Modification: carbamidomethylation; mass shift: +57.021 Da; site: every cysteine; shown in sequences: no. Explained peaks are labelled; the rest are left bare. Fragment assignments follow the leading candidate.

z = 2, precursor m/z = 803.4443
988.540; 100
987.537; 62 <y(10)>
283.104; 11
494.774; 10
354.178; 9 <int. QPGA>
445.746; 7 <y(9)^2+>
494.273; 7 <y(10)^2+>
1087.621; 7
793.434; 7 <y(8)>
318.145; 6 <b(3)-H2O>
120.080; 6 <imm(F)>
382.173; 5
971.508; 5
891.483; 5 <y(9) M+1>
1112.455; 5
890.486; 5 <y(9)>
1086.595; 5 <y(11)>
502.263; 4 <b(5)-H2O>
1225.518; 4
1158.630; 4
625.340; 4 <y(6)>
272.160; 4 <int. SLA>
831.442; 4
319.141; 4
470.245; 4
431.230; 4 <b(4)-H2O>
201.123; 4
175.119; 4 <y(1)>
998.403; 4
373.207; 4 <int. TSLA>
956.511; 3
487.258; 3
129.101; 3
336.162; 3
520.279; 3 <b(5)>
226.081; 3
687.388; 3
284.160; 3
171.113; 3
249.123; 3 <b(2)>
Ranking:
* FTSLAVPPPAPQPGAR, probability 99%
PTMs: none | Mass error: +4.1 ppm | Backbone bonds with an ion: 7 of 15 | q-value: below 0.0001 | Organism: Toxoplasma gondii | Neutral mass: 1604.874 Da

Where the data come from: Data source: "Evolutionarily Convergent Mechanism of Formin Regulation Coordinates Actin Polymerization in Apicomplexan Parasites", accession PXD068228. Sample organism: Toxoplasma gondii ME49. The sample: strain: ME49; extract: in-gel tryptic digest. The protein sample was treated with trypsin for digestion. Acquisition was done on Orbitrap Eclipse.